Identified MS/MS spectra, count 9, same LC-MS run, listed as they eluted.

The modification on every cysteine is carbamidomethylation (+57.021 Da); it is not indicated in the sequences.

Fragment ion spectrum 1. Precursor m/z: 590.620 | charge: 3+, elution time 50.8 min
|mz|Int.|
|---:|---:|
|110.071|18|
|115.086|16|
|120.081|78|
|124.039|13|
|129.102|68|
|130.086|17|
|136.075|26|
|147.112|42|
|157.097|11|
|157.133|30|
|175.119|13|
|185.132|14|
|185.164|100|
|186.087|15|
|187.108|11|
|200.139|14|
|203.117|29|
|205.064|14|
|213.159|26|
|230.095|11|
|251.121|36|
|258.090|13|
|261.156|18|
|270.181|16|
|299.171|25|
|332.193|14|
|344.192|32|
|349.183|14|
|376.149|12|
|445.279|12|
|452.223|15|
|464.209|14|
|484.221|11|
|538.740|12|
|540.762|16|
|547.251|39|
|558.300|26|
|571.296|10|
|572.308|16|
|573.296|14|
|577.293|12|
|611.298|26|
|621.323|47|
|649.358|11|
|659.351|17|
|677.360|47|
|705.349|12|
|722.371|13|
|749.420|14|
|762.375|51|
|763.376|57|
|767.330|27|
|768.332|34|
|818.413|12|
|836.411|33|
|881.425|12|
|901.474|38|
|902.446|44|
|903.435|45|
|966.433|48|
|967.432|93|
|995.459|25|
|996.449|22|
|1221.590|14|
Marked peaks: 147.112 is y1 +K, 621.323 is y5, 722.371 is y6 +T, 836.411 is y7 +N, 996.449 is y8 +C, 547.251 is y9²⁺ +P, 677.360 is b7, 129.102 is y1-H2O, 130.086 is y1-NH3, 705.349 is y6-NH3, 538.740 is y9-NH3²⁺, 573.296 is b6-NH3, 659.351 is b7-H2O, 376.149 is internal PDY, 120.081 is imm(F), 136.075 is imm(Y)
Match: KVGFSASPCNTPDYVK
Estimated confidence: highly likely
Mods: only the fixed ones
Chemical formula: C78H120N20O25S
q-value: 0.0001
Probable co-eluting peptide: VIGM[+15.9949]GGALDSSR [z=2] - 175.119 is y1, 213.159 is b2, 270.181 is b3, 349.183 is y3, 464.209 is y4, 577.293 is y5, 762.375 is y8, 966.433 is y10

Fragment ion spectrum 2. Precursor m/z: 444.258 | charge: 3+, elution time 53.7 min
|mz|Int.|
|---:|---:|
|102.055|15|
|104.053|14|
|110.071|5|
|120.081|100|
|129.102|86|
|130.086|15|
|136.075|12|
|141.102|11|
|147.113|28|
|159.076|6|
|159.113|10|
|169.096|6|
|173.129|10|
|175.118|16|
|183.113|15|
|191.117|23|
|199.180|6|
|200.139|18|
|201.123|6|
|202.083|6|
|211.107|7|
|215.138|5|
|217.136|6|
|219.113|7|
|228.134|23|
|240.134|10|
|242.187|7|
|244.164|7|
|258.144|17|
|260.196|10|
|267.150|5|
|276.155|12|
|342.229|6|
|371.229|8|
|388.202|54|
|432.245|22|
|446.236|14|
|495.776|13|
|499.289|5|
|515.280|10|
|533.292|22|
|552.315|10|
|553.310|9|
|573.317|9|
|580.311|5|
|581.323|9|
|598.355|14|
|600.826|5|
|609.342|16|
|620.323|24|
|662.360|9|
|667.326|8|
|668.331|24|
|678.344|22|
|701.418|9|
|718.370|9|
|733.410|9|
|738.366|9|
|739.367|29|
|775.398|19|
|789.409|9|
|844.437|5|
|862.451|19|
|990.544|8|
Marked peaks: 147.113 is y1 +K, 276.155 is y2 +E, 432.245 is y4 +GV, 533.292 is y5 +T, 267.150 is y5²⁺, 620.323 is y6 +S, 733.410 is y7 +I, 862.451 is y8 +E, 990.544 is y9 +K, 495.776 is y9²⁺, 552.315 is y10²⁺ +L, 609.342 is y11²⁺ +N, 228.134 is b2 +LN, 598.355 is b5 +LKE, 129.102 is y1-H2O, 130.086 is y1-NH3, 258.144 is y2-H2O, 515.280 is y5-H2O, 844.437 is y8-H2O, 600.826 is y11-NH3²⁺, 211.107 is b2-NH3, 581.323 is b5-NH3, 200.139 is a2, 371.229 is internal LKE, 102.055 is imm(E)
Match: LNLKEISTGVEK
Estimated confidence: almost certain
Mods: none
Chemical formula: C58H103N15O20
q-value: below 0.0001
Taxon: Bacteroides intestinalis

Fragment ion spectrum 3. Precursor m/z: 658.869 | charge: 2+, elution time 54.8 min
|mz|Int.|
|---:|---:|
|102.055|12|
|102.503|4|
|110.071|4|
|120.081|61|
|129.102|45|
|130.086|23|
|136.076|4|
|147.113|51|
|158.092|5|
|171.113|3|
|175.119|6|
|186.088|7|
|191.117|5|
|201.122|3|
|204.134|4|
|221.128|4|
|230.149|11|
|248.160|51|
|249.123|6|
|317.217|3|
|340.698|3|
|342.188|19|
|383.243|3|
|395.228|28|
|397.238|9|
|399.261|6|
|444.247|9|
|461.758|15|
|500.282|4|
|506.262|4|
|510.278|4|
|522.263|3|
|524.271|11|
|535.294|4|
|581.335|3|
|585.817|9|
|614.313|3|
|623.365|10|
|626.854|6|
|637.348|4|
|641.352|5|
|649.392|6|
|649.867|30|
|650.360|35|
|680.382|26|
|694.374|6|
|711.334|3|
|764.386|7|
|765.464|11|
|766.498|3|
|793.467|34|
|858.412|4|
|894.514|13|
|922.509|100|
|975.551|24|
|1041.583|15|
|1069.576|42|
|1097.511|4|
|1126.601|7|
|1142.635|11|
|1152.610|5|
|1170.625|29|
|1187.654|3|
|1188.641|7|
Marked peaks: 147.113 is y1 +K, 248.160 is y2 +T, 395.228 is y3 +F, 524.271 is y4 +E, 694.374 is y6 +GI, 975.551 is y9 +PAL, 186.088 is b2 +NA, 342.188 is b3 +R, 510.278 is b5 +PA, 623.365 is b6 +L, 680.382 is b7 +G, 340.698 is b7²⁺, 793.467 is b8 +I, 397.238 is b8²⁺, 922.509 is b9 +E, 461.758 is b9²⁺, 1069.576 is b10 +F, 535.294 is b10²⁺, 1170.625 is b11 +T, 585.817 is b11²⁺, 129.102 is y1-H2O, 130.086 is y1-NH3, 230.149 is y2-H2O, 506.262 is y4-H2O, 1152.610 is b11-H2O, 158.092 is a2, 894.514 is a9, 1041.583 is a10, 1142.635 is a11, 649.867 is prec-H2O²⁺, 650.360 is prec-NH3²⁺, 171.113 is internal LG, 221.128 is internal FT-CO, 249.123 is internal FT, 102.055 is imm(E), 120.081 is imm(F)
Match: NARPALGIEFTK
Estimated confidence: almost certain
Mods: none
Chemical formula: C59H97N17O17
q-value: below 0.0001

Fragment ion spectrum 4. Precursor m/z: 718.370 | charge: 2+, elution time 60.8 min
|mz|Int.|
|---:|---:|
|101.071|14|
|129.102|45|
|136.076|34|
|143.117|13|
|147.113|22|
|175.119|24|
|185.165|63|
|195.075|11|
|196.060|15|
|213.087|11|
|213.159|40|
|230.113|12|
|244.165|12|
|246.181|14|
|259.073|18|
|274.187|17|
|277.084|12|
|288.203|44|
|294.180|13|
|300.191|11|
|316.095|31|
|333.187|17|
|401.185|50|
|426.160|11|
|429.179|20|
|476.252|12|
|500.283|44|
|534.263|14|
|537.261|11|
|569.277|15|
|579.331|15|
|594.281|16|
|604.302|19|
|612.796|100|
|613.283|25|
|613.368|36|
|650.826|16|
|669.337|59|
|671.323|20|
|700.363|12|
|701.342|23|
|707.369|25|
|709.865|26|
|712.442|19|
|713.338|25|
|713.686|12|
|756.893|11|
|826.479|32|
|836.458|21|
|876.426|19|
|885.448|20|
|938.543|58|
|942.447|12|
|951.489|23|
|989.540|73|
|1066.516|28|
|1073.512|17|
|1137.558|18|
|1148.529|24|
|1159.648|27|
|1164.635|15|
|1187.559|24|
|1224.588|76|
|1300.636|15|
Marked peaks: 147.113 is y1 +K, 246.181 is y2 +V, 613.368 is y7, 712.442 is y8 +V, 826.479 is y9 +N, 989.540 is y10 +Y, 1159.648 is y12 +GI, 277.084 is b2 +EM[+15.9949], 129.102 is y1-H2O, 213.087 is b2-CH4SO, 259.073 is b2-H2O, 316.095 is b3-H2O, 429.179 is b4-H2O, 136.076 is imm(Y)
Match: EM[+15.9949]GIYNVGGPGVVK
Estimated confidence: almost certain
Mods: oxidation on M2
Chemical formula: C63H102N16O20S
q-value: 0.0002
Probable co-eluting peptide: QEANSNVLLNGMTLHNGTSR [z=3] - 175.119 is y1, 534.263 is y5, 671.323 is y6, 885.448 is y8, 1073.512 is y10, 1187.559 is y11, 1300.636 is y12

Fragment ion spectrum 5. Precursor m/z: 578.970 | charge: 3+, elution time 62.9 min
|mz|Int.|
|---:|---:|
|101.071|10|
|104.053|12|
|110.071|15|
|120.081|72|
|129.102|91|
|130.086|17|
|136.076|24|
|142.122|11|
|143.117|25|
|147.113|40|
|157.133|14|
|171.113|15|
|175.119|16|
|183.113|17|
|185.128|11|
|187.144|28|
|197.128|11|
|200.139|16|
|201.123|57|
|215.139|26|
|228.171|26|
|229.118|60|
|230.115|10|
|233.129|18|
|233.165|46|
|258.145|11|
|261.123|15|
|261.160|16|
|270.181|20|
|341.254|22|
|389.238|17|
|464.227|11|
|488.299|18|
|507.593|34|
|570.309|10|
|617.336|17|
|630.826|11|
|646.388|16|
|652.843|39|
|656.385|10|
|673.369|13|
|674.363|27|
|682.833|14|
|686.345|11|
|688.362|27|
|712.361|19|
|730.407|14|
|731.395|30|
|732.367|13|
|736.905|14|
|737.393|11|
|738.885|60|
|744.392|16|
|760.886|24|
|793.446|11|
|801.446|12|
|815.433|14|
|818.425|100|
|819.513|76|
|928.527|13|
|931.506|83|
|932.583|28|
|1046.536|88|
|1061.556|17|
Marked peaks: 147.113 is y1 +K, 488.299 is y4 +PLM, 617.336 is y5 +E, 732.367 is y6 +D, 1046.536 is y9 +KVS, 630.826 is y11²⁺ +VD, 712.361 is y12²⁺ +Y, 760.886 is y13²⁺ +P, 507.593 is y13³⁺, 215.139 is b2 +LT, 129.102 is y1-H2O, 130.086 is y1-NH3, 261.123 is y2-NH3, 197.128 is b2-H2O, 187.144 is a2, 104.053 is imm(M), 136.076 is imm(Y)
Match: LTPYVDKVSDEPLMK
Estimated confidence: almost certain
Mods: none
Chemical formula: C78H127N17O25S
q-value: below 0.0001

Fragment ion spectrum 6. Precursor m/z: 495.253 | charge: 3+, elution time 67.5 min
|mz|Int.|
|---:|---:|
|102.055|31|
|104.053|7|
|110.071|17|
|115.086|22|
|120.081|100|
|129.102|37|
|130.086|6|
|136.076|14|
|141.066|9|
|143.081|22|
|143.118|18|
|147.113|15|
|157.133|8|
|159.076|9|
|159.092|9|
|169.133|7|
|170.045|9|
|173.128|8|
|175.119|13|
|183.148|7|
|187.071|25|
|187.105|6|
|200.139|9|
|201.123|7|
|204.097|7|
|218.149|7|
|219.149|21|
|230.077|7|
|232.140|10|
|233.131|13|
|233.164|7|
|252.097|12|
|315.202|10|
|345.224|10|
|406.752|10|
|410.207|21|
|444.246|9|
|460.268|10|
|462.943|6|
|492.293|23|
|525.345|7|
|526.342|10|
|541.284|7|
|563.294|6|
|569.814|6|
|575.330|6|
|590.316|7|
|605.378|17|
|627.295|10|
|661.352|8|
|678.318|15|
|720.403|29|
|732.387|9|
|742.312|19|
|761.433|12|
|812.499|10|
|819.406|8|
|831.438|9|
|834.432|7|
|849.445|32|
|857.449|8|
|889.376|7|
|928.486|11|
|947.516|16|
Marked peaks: 204.097 is y2 +NA, 678.318 is y12²⁺, 129.102 is b2²⁺ +KK, 834.432 is b7, 947.516 is b8 +L, 187.071 is y2-NH3, 102.055 is imm(E), 120.081 is imm(F)
Match: KKEFVDSLFGENA
Estimated confidence: highly likely
Mods: none
Chemical formula: C67H102N16O22
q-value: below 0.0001

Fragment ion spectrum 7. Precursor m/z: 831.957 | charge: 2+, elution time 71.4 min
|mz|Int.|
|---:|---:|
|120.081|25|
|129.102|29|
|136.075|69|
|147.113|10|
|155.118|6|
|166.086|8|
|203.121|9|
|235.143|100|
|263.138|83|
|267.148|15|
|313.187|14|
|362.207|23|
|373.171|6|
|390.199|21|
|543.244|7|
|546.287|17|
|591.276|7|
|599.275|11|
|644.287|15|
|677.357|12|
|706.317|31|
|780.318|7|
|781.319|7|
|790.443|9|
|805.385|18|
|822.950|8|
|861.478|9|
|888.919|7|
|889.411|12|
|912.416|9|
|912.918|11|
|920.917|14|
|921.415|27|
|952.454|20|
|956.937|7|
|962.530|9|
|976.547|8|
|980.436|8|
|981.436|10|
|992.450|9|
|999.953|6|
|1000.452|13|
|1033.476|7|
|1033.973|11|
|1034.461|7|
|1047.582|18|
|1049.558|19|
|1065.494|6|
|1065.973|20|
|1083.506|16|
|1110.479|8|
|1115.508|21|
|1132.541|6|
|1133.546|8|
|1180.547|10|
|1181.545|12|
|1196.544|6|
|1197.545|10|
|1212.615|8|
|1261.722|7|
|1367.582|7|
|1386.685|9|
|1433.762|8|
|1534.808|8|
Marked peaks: 976.547 is y8, 1047.582 is y9 +A, 1261.722 is y11 +TI, 1433.762 is y13 +GD, 1534.808 is y14 +T, 822.950 is prec-H2O²⁺, 136.075 is imm(Y)
Match: KTGDTIAYDTLVLPR
Estimated confidence: highly likely
Mods: none
Chemical formula: C74H123N19O24
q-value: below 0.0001
Probable co-eluting peptide: YVVM[+15.9949]SAPSKDDTPMFVCGVNEK [z=3] - 147.113 is y1, 263.138 is b2, 362.207 is b3, 390.199 is y3, 546.287 is y5, 706.317 is y6, 805.385 is y7, 952.454 is y8, 1180.547 is y10

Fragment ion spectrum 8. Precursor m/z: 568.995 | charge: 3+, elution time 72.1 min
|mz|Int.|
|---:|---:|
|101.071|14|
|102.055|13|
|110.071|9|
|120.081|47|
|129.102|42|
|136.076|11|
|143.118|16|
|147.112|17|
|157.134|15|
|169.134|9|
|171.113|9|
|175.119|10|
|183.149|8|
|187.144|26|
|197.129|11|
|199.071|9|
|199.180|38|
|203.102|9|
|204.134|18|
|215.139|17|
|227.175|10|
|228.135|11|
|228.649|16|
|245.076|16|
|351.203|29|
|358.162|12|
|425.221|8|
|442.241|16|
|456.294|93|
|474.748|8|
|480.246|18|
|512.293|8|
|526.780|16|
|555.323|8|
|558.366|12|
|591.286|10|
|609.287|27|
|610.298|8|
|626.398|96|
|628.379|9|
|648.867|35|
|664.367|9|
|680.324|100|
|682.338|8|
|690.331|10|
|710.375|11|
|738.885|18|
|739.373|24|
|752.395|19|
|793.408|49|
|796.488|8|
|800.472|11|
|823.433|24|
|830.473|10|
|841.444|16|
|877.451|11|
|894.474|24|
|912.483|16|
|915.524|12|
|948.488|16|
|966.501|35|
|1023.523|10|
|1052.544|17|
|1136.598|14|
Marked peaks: 175.119 is y1 +R, 456.294 is y4 +PLA, 228.649 is y4²⁺, 626.398 is y6 +GL, 228.135 is b3 +AGV, 966.501 is b11, 1136.598 is b13 +IG, 948.488 is b11-H2O, 474.748 is b11-H2O²⁺, 101.071 is a2, 110.071 is imm(H)
Match: AGVLHSVSGTGIGLPLAR
Estimated confidence: highly likely
Mods: none
Chemical formula: C75H129N23O22
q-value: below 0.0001
Probable co-eluting peptide: EDLLKGNAAIAEEFGK [z=3] - 147.112 is y1, 204.134 is y2, 245.076 is b2, 351.203 is y3, 358.162 is b3, 480.246 is y4, 609.287 is y5, 680.324 is y6, 793.408 is y7, 841.444 is b8, 912.483 is b9

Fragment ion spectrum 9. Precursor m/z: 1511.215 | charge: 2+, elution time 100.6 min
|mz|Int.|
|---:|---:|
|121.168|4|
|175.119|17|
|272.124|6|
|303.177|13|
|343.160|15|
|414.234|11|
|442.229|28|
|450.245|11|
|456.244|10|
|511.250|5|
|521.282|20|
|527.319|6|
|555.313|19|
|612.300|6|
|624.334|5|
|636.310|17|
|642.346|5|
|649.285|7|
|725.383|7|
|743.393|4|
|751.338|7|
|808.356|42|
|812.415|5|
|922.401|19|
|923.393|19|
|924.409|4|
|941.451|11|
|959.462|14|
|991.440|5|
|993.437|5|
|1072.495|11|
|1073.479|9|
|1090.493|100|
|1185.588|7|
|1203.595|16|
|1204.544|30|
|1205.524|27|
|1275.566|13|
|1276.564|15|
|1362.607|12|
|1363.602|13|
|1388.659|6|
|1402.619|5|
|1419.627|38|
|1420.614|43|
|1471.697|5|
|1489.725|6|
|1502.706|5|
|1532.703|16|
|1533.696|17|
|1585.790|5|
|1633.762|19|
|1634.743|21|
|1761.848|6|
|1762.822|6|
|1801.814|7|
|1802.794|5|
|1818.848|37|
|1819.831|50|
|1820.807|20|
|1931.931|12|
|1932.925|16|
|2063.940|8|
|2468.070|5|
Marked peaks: 175.119 is y1 +R, 303.177 is y2 +Q, 450.245 is y3 +F, 521.282 is y4 +A, 636.310 is y5 +D, 751.338 is y6 +D, 808.356 is y7 +G, 922.401 is y8 +N, 993.437 is y9 +A, 1204.544 is y11 +NP, 1275.566 is y12 +A, 1362.607 is y13 +S, 1419.627 is y14 +G, 1532.703 is y15 +L, 1633.762 is y16 +T, 1818.848 is y18 +GQ, 343.160 is b4, 442.229 is b5 +V, 555.313 is b6 +I, 642.346 is b7 +S, 743.393 is b8 +T, 959.462 is b10 +SE, 1090.493 is b11 +M, 1203.595 is b12 +I, 1388.659 is b14 +GQ, 1489.725 is b15 +T, 1931.931 is b20, 1073.479 is y10-NH3, 1801.814 is y18-NH3, 624.334 is b7-H2O, 725.383 is b8-H2O, 812.415 is b9-H2O, 941.451 is b10-H2O, 1072.495 is b11-H2O, 1185.588 is b12-H2O, 1471.697 is b15-H2O, 1585.790 is b16-NH3, 414.234 is a5, 527.319 is a6, 1502.706 is prec-NH3²⁺, 272.124 is internal DGV, 1276.564 is y12+i, 1363.602 is y13+i, 1533.696 is y15+i, 1932.925 is b20+i
Match: VADGVISTSEMIGQTLGSANPANGDDAFQR
Estimated confidence: almost certain
Mods: none
Chemical formula: C125H201N37O48S
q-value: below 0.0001

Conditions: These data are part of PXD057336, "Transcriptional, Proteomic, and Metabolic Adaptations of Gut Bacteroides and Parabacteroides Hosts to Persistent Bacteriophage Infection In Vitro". Proteolysis: trypsin. MS instrument: Orbitrap Exploris 480 | fragmentation: HCD.